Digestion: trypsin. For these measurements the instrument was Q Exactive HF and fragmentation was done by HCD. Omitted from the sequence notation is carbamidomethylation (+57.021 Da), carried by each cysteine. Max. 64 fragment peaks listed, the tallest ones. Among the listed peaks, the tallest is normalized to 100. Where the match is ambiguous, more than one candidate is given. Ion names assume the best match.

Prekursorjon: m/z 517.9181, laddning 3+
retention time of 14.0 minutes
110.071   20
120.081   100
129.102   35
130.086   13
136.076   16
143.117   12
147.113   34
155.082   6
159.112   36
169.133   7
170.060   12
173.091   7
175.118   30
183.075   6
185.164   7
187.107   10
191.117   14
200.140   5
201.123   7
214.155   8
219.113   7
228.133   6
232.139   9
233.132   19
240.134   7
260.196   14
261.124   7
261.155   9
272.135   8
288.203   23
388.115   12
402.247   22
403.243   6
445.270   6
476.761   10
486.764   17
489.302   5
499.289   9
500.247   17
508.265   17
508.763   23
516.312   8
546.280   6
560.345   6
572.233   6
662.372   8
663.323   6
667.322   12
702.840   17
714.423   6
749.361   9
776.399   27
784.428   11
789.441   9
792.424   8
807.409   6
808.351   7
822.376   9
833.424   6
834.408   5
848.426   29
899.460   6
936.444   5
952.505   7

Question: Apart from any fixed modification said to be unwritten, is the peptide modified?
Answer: Negative.

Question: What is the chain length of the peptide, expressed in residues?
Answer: Its length is 14 residues.

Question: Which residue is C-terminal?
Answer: Lysine (K).

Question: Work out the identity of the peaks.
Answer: 120.081 (Imm-F) | 129.102 (y1-H2O) | 147.113 (y1) | 110.071 (Imm-H) | 702.840 (y13 2+) | 136.076 (Imm-Y) | 191.117 (a2) | 260.196 (y2) | 130.086 (y1-NH3) | 667.322 (y12 2+) | 476.761 (y9 2+) | 789.441 (y8) | 952.505 (y9) | 219.113 (b2) | 560.345 (y6) | 489.302 (y5)

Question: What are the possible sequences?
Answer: FADEHYTQAGATIK, probability 99%

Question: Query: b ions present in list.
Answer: b2.

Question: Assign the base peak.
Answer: That's Imm-F at m/z 120.081, in other words the immonium ion of phenylalanine.